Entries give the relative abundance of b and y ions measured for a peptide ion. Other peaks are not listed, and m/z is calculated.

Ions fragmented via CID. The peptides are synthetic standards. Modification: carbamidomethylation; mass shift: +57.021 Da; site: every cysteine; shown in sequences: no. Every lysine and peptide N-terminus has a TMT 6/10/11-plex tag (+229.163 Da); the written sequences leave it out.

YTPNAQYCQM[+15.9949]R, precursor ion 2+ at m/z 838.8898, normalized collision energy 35
(387.157 4%)(y_5^2+) (393.234 53%)(b_1) (450.213 35%)(y_3)
(451.186 6%)(y_6^2+) (494.281 80%)(b_2) (591.334 4%)(b_3)
(592.253 4%)(y_9^2+) (610.244 12%)(y_4) (642.777 10%)(y_10^2+)
(705.377 27%)(b_4) (773.307 12%)(y_5) (776.414 45%)(b_5)
(901.365 6%)(y_6) (904.473 22%)(b_6) (972.403 6%)(y_7)
(1067.536 24%)(b_7) (1086.446 6%)(y_8) (1183.498 100%)(y_9)
(1227.567 8%)(b_8) (1284.546 51%)(y_10) (1355.625 14%)(b_9)
(1502.661 8%)(b_10)

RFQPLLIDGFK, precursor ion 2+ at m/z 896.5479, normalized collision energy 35
(376.276 10%)(y_1) (386.271 3%)(b_1) (523.344 2%)(y_2)
(533.340 2%)(b_2) (580.366 100%)(y_3) (606.869 5%)(b_8^2+)
(661.398 7%)(b_3) (695.393 9%)(y_4) (808.477 7%)(y_5)
(871.535 3%)(b_5) (921.561 4%)(y_6) (984.619 5%)(b_6)
(1097.703 6%)(b_7) (1131.698 10%)(y_8) (1212.730 89%)(b_8)
(1259.756 1%)(y_9) (1269.752 1%)(b_9) (1406.824 5%)(y_10)
(1416.820 4%)(b_10)

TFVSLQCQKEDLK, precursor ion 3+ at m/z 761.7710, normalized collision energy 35
(302.697 2%)(y_3^2+) (331.218 8%)(b_1) (367.218 1%)(y_4^2+)
(376.276 19%)(y_1) (478.286 8%)(b_2) (489.360 49%)(y_2)
(545.847 5%)(y_5^2+) (577.355 11%)(b_3) (604.387 12%)(y_3)
(609.877 4%)(y_6^2+) (664.387 12%)(b_4) (689.892 21%)(y_7^2+)
(733.429 21%)(y_4) (753.921 13%)(y_8^2+) (775.942 5%)(b_9^2+)
(777.471 5%)(b_5) (810.463 8%)(y_9^2+) (840.463 15%)(b_10^2+)
(853.979 27%)(y_10^2+) (897.977 100%)(b_11^2+) (903.513 16%)(y_11^2+)
(905.529 6%)(b_6) (954.519 18%)(b_12^2+) (977.048 28%)(y_12^2+)
(1065.560 55%)(b_7) (1090.687 1%)(y_5) (1193.619 3%)(b_8)
(1218.746 2%)(y_6) (1378.776 1%)(y_7) (1550.876 2%)(b_9)

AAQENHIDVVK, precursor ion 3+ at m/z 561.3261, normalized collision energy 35
(301.207 1%)(b_1) (345.223 1%)(y_4^2+) (372.244 2%)(b_2)
(376.276 29%)(y_1) (401.765 1%)(y_5^2+) (440.727 93%)(b_6^2+)
(470.295 7%)(y_6^2+) (475.344 41%)(y_2) (497.269 46%)(b_7^2+)
(500.303 5%)(b_3) (527.316 21%)(y_7^2+) (554.783 19%)(b_8^2+)
(574.413 24%)(y_3) (591.838 3%)(y_8^2+) (604.317 46%)(b_9^2+)
(629.346 15%)(b_4) (653.851 19%)(b_10^2+) (689.440 100%)(y_4)
(691.385 14%)(y_10^2+) (743.389 18%)(b_5) (802.524 20%)(y_5)
(880.447 6%)(b_6)

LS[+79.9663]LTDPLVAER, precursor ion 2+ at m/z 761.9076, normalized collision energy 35
(343.254 4%)(b_1) (375.199 5%)(y_3) (474.267 2%)(y_4)
(510.253 4%)(b_2) (587.351 1%)(y_5) (590.784 2%)(y_10^2+)
(623.337 3%)(b_3) (684.404 100%)(y_6) (724.384 9%)(b_4)
(799.431 3%)(y_7) (839.411 24%)(b_5) (900.479 8%)(y_8)
(1013.563 12%)(y_9) (1049.548 2%)(b_7) (1148.617 3%)(b_8)
(1180.561 1%)(y_10) (1348.696 2%)(b_10)

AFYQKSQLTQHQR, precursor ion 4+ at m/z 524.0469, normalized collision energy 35
(175.119 3%)(y_1) (220.622 3%)(y_3^2+) (284.651 1%)(y_4^2+)
(301.207 2%)(b_1) (303.178 11%)(y_2) (304.167 2%)(y_7^3+)
(335.175 10%)(y_5^2+) (391.717 6%)(y_6^2+) (440.236 31%)(y_3)
(448.276 24%)(b_2) (452.263 2%)(y_9^3+) (455.746 2%)(y_7^2+)
(494.949 3%)(y_10^3+) (499.262 8%)(y_8^2+) (548.831 81%)(b_5^2+)
(568.295 30%)(y_4) (592.347 37%)(b_6^2+) (597.670 12%)(b_11^3+)
(611.339 19%)(b_3) (640.356 15%)(b_12^3+) (656.377 100%)(b_7^2+)
(669.343 49%)(y_5) (677.891 8%)(y_9^2+) (712.919 33%)(b_8^2+)
(739.398 2%)(b_4) (741.921 4%)(y_10^2+) (763.443 13%)(b_9^2+)
(782.427 21%)(y_6) (827.472 11%)(b_10^2+) (910.485 2%)(y_7)
(997.517 2%)(y_8)

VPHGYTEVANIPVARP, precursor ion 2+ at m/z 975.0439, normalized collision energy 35
(329.239 23%)(b_1) (343.209 4%)(y_3) (533.306 1%)(y_10^2+)
(539.330 29%)(y_5) (556.801 4%)(b_8^2+) (563.350 5%)(b_3)
(592.319 2%)(b_9^2+) (620.372 2%)(b_4) (649.341 7%)(b_10^2+)
(652.414 9%)(y_6) (665.362 4%)(y_12^2+) (705.883 2%)(b_11^2+)
(754.409 1%)(b_12^2+) (762.402 11%)(y_14^2+) (766.457 12%)(y_7)
(783.435 13%)(b_5) (803.943 5%)(b_13^2+) (810.928 50%)(y_15^2+)
(837.494 17%)(y_8) (839.462 5%)(b_14^2+) (884.483 5%)(b_6)
(917.512 47%)(b_15^2+) (936.562 21%)(y_9) (1013.525 7%)(b_7)
(1065.605 8%)(y_10) (1112.594 4%)(b_8) (1166.653 14%)(y_11)
(1183.631 3%)(b_9) (1297.674 6%)(b_10) (1329.716 11%)(y_12)
(1386.738 26%)(y_13) (1410.758 14%)(b_11) (1523.797 8%)(y_14)
(1606.879 2%)(b_13) (1620.849 100%)(y_15) (1677.916 1%)(b_14)